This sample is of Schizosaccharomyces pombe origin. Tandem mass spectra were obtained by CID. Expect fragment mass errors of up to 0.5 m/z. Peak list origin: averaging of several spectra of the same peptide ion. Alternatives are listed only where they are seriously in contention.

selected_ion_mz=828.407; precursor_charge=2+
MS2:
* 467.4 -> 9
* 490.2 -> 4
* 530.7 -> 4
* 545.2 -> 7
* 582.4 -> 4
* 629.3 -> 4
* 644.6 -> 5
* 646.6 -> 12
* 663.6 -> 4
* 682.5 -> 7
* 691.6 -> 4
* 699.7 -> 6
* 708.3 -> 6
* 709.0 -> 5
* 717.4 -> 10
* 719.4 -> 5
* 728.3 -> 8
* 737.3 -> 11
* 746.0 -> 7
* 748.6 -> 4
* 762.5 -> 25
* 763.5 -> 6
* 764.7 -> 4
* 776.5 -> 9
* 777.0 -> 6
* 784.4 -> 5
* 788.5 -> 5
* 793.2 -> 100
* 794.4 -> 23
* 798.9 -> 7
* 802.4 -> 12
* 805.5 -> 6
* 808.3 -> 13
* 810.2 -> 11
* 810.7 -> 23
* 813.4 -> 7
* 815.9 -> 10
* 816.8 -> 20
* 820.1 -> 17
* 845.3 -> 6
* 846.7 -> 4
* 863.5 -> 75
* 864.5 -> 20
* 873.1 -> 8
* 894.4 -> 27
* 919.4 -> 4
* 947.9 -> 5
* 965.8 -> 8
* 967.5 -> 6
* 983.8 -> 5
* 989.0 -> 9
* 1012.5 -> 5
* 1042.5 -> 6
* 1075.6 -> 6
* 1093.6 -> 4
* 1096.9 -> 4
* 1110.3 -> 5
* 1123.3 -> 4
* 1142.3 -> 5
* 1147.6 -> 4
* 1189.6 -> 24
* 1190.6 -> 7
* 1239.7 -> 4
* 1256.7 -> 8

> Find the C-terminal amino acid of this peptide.
Phenylalanine (F).

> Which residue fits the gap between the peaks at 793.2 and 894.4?
The difference is 101.2, which corresponds to threonine (T), residue mass 101.0.

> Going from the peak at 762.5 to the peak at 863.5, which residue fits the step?
The spacing comes out at 101.0. That corresponds to threonine (T), residue mass 101.0.

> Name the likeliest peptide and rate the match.
KASIYQATPDNPFGF
Certainty: high, 99%
Competing matches: none

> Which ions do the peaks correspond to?
mz,ion
467.4,y4
793.2,y7
894.4,y8
1093.6,y10
1256.7,y11
691.6,b6
762.5,b7
863.5,b8
1189.6,b11
717.4,b13 2+
763.5,b7 isotope
864.5,b8 isotope
1190.6,b11 isotope

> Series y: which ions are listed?
y4, y7, y8, y10 and y11.

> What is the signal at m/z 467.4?
Assignment for m/z 467.4: y4, i.e. the last 4 residues (PFGF), charge 1+.

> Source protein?
Actin cytoskeleton-regulatory complex protein sla1 (sla1, O13736), residues 1406 to 1420.

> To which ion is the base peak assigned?
Ion: y7. m/z: 793.2. Corresponds to the last 7 residues (PDNPFGF), charge 1+.